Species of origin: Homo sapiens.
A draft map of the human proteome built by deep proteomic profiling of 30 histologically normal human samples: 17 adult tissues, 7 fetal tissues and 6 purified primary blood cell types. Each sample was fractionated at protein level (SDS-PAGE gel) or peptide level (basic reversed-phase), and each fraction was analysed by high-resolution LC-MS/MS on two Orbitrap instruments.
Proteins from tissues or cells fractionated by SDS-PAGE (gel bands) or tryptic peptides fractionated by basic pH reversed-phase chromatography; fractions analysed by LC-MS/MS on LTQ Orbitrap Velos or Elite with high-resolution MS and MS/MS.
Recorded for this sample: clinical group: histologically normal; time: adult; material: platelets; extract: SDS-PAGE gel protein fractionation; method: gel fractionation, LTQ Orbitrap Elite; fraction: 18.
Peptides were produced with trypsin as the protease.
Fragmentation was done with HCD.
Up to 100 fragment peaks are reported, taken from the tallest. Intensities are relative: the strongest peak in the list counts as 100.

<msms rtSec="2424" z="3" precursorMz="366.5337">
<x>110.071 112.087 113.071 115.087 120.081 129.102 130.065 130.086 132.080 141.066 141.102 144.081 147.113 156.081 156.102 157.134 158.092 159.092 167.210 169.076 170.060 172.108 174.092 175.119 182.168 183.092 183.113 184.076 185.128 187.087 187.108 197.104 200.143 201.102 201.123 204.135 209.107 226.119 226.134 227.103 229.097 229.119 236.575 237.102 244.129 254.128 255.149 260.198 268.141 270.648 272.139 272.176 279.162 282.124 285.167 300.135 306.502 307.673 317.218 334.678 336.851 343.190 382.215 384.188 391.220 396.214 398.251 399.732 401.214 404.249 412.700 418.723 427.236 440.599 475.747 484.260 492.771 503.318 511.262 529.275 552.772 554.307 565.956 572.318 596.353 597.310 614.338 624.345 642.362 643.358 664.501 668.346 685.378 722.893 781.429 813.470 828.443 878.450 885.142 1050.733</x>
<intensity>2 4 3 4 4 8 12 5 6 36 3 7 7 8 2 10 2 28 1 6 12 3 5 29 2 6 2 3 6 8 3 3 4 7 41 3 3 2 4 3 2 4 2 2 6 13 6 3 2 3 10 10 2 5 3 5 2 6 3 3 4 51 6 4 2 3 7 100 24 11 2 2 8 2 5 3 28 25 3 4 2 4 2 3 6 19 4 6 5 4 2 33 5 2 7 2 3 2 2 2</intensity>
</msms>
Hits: {"(+42.01)-AWLAGRPER": "confident, 99%"}
Modifications: acetylation on the N-terminus | Elemental formula: C49H76N16O13 | Theoretical neutral mass: 1096.5778 Da | Mass error: +1.4 ppm | Explained intensity: 51% | Backbone bonds with an ion: 7 of 8 | Protein match: Platelet glycoprotein Ib beta chain (GP1BB, P13224)
Peak identities: 112.087 R-NH3 immonium, 157.134 internal LA-CO, 158.092 y1-NH3+, 159.092 W immonium, 175.119 y1+, 185.128 internal LA, 227.103 internal PE, 270.648 y4-NH3++, 272.139 a2+, 279.162 y4++, 282.124 b2-H2O+, 285.167 internal AGR, 300.135 b2+, 307.673 y5++, 334.678 y6-NH3++, 343.190 y6++, 384.188 y3-NH3+, 391.220 y7-NH3++, 398.251 internal LAGR, 399.732 y7++, 401.214 y3+, 484.260 b4+, 492.771 y8++, 597.310 y5-NH3+, 614.338 y5+, 668.346 y6-NH3+, 685.378 y6+, 781.429 y7-NH3+